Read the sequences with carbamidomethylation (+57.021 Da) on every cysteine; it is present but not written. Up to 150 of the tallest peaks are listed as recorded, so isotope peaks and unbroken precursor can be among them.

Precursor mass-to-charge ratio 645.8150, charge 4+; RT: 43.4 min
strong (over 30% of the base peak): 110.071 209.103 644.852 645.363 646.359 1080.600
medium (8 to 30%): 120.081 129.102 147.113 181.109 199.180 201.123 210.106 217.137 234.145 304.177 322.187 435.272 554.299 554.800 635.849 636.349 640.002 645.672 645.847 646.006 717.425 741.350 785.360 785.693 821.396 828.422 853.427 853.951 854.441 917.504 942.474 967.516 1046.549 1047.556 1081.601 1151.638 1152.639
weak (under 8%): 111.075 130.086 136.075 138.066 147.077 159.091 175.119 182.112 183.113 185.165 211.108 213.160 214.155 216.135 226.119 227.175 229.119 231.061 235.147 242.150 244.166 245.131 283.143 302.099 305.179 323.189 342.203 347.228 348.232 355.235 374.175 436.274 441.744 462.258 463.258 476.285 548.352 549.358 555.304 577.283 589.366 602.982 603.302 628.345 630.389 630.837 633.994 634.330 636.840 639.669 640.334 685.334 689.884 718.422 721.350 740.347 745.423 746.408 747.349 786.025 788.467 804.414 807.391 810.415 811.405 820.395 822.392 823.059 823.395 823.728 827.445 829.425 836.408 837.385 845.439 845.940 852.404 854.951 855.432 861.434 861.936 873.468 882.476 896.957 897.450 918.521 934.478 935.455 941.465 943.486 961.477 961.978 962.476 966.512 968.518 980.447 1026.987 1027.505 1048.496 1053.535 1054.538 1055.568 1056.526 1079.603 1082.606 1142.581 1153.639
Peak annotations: y_1-H2O = 129.102, a_2 = 199.180, y_1 = 147.113, y_20+++ = 785.360, y_20+++ 13C = 785.693, imm(F) = 120.081, y_16++ = 961.477, y_21+++ 13C = 823.395, y_20+++ 13C2 = 786.025, y_1-NH3 = 130.086, b_2 = 227.175, y_15++ = 896.957, y_16++ 13C = 961.978, y_21+++ = 823.059, imm(W) = 159.091, y_21+++ 13C2 = 823.728, b_3 = 342.203, y_2 = 244.166, y_14++ = 861.434, y_16++ 13C2 = 962.476, y_17++ = 1026.987, y_3-NH3 = 355.235, y_14++ 13C = 861.936
Shortlist:
- LLDDAMEADKSDEWFATRNKPK [90%]
Modified residues: none
Error: -0.7 ppm
Explained intensity: 10%
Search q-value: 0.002
Source protein: Glyoxalase domain-containing protein 4 (Glod4, Q9CPV4)
Species: Mus musculus
Measured neutral mass: 2579.231 Da
Further peaks fit a co-eluting peptide: HALIIYDDLSK (2+), giving b_2 = 209.103, y_2 = 234.145, b_3 = 322.187, y_3 = 347.228, b_4 = 435.272, y_4 = 462.258, b_5 = 548.352, y_5 = 577.283, y_6 = 740.347, y_7 = 853.427, y_8 = 966.512, y_9 = 1079.603

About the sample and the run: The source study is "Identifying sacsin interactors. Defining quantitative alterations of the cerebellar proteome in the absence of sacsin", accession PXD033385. Species listed for the study: Homo sapiens and Mus musculus. Cleaved with trypsin. Tandem mass spectra were obtained by HCD.